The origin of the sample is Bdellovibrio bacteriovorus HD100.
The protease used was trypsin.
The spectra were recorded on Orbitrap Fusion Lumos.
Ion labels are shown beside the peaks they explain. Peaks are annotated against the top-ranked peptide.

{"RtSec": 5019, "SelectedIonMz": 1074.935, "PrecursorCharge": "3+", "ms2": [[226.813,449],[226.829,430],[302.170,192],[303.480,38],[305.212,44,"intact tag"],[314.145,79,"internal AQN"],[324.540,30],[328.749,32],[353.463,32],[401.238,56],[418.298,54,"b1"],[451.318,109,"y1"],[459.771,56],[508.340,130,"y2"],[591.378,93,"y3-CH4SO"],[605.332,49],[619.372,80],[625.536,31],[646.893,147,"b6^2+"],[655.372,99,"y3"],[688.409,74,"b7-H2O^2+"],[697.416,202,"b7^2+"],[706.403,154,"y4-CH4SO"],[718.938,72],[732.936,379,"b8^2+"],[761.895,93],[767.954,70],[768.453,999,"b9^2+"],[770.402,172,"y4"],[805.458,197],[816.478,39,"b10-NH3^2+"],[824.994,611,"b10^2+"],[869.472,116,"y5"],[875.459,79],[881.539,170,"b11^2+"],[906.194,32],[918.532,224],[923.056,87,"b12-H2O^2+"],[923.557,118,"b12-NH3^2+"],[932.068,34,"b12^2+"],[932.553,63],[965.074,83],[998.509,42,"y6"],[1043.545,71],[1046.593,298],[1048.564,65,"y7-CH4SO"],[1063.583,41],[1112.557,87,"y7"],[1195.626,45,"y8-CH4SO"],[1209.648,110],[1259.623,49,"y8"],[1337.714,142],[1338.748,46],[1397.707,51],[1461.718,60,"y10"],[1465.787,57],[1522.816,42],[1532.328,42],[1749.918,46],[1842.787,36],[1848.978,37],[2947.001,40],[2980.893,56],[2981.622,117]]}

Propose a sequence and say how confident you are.
[TMTpro]-LK[TMTpro]EAQNTAALLTTFNEVDM[Oxidation]GK[TMTpro]
Certainty: confident, 99%
Lower-ranked matches: -

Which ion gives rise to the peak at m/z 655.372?
The ion observed at m/z 655.372 is y3. It represents the last 3 residues (MGK), charge 1+.